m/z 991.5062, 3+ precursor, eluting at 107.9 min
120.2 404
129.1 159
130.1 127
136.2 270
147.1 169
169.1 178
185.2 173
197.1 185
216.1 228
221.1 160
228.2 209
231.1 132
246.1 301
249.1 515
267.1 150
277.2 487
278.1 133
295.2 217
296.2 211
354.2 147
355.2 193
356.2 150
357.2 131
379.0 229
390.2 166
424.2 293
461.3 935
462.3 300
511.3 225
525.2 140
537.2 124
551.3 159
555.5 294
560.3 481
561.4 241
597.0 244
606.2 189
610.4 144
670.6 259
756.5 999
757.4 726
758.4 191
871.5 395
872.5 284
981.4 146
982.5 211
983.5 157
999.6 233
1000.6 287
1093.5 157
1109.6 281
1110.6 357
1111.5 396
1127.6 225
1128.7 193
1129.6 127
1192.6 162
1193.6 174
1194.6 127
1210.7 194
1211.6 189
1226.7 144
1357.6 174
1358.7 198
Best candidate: EFYDVDRLATFFELVQQDPVVSQVK - secure, 99%
Mods: none
Molecular formula: C137H206N32O42
Calculated monoisotopic mass: 2971.4967 Da
Precursor error: +0.0 ppm
Share of listed intensity explained: 59%
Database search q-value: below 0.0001
Protein's organism: Mycolicibacterium smegmatis
Residues whose order the peaks leave open: E1-F2, Y3-T10, F12-E13, P19-V20, S22-Q23
Peak annotations:
m/z 756.5: y_7+
m/z 461.3: y_4+
m/z 249.1: a_2+
m/z 277.2: b_2+
m/z 560.3: y_5+
m/z 120.2: Imm-F
m/z 871.5: y_8+
m/z 1110.6: y_10-NH3+
m/z 246.1: y_2+
m/z 462.3: y_4+ 13C
m/z 872.5: y_8+ 13C
m/z 1109.6: b_9+ or y_10-H2O+
m/z 136.2: Imm-Y
m/z 670.6: y_12++
m/z 561.4: y_5+ 13C
m/z 999.6: y_9+
m/z 379.0: y_7++
m/z 1127.6: y_10+
m/z 982.5: y_9-NH3+
m/z 228.2: y_2-H2O+
m/z 1210.7: b_10+
m/z 1128.7: y_10+ 13C
m/z 1357.6: b_11+
m/z 1193.6: b_10-NH3+
m/z 147.1: y_1+
m/z 1192.6: b_10-H2O+
m/z 129.1: y_1-H2O+
m/z 983.5: y_9-NH3+ 13C
m/z 1226.7: y_11+
m/z 231.1: y_4++
m/z 1194.6: b_10-NH3+ 13C
m/z 537.2: b_4-H2O+

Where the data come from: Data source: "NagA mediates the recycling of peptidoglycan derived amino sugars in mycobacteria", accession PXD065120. Biological source: Mycolicibacterium smegmatis. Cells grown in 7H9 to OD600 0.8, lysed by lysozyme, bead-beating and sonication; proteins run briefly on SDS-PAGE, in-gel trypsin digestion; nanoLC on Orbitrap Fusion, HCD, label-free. Sample conditions: material: whole cells; medium: Middlebrook 7H9; time: mid-exponential phase (OD600 0.8); genotype: wild type. The sample was digested using trypsin. For these measurements the instrument was Orbitrap Fusion. MS2 resolution: low (0.5 m/z tolerance).